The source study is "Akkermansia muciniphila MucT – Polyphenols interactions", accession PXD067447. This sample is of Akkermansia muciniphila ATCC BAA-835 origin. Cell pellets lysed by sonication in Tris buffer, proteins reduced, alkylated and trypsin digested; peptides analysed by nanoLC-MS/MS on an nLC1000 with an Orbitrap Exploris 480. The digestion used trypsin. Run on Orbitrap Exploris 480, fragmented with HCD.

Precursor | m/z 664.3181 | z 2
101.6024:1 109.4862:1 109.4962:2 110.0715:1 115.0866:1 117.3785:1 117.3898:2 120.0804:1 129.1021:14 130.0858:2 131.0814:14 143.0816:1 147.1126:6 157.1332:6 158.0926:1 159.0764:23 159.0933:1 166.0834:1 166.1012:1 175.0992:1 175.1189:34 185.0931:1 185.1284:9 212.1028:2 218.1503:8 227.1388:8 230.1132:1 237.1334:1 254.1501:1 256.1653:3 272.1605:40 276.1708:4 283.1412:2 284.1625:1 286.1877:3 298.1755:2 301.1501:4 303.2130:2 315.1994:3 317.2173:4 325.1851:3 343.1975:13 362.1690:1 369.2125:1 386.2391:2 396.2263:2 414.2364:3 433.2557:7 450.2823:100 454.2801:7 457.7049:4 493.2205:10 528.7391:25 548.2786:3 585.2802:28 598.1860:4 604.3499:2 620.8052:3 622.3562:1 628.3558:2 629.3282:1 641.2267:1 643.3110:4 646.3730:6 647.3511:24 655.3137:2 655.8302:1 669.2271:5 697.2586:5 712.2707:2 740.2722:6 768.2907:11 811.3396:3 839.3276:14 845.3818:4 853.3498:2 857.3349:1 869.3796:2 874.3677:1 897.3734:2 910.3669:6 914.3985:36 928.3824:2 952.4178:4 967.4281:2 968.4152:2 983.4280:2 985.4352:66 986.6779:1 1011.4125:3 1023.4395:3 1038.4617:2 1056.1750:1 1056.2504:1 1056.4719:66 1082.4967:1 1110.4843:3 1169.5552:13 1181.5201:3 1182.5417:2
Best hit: DVDGFHPENVAK
Confidence in the match: 90%
Modifications: none
Explained intensity: 7%
Bond coverage: 4 of 11
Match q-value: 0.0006
Organism: Akkermansia muciniphila
Peak identities:
110.0715	imm(H)
120.0804	imm(F)
129.1021	y1-H2O
130.0858	y1-NH3
147.1126	y1
218.1503	y2
317.2173	y3
414.2364	y4-NH3
655.3137	parent-H2O^2+
869.3796	a8
897.3734	b8
1011.4125	b9
1110.4843	b10
1181.5201	b11